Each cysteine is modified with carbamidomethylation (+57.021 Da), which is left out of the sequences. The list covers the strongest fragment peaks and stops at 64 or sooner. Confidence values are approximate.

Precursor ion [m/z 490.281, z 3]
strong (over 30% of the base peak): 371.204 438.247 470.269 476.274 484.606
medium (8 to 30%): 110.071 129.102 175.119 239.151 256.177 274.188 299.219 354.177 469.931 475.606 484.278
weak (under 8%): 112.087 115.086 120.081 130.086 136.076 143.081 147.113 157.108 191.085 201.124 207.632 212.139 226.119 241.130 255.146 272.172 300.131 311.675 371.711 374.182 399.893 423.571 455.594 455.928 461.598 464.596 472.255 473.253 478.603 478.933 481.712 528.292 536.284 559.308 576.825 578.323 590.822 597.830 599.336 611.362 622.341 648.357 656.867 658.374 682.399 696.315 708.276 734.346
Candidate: TRRPQMATVRPR
Reliability: 0.90
Monoisotopic mass: 1467.8205 Da
Matched intensity: 29%
Bond coverage: 3 of 11
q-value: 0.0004
Explained peaks: y1 175.119, y2 272.172, y9^2 528.292, b3^2 207.632, b10^2 599.336, y1-H2O 157.108, y2-NH3 255.146, y5-NH3 611.362, y6-NH3 682.399, y10-NH3^2 597.830, b2-NH3 241.130, b5-NH3 622.341, b5-NH3^2 311.675, b10-NH3^2 590.822, precursor-H2O^3 484.278, precursor-NH3^3 484.606, imm. R-NH3 112.087

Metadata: Protein cleavage by trypsin. Measured on Orbitrap Exploris 480 (HCD).